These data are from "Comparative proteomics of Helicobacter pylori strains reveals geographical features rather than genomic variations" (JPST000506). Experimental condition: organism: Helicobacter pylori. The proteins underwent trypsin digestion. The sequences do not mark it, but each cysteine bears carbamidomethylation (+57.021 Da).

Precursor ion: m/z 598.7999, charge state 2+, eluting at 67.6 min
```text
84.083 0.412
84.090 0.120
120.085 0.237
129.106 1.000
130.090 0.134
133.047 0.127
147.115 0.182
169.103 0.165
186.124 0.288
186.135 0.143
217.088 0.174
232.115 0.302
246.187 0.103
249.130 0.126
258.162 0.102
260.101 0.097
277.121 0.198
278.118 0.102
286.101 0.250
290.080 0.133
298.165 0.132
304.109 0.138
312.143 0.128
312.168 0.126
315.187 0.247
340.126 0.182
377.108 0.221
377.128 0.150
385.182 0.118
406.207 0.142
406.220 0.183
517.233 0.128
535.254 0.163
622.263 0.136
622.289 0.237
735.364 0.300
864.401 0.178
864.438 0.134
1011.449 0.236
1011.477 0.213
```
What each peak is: 147.115: y1 +K; 406.207: y3 +CV; 535.254: y4 +E; 622.289: y5 +S; 735.364: y6 +I; 864.401: y7 +E; 1011.477: y8 +F; 186.124: b2 +GK; 315.187: b3-18; 517.233: b9-17^2+
Assignment: GKFEISECVK
Assignment confidence: secure
Could also be: n/a
Modifications: only the fixed ones | Chemical formula: C52H85N13O17S | Explained intensity: 26% | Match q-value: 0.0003 | Source protein: Chaperone protein HtpG (htpG, P56116) | Residues: 157-166 | Neutral mass: 1195.585 Da | Residues the ladder does not order: G1-K2, C8-V9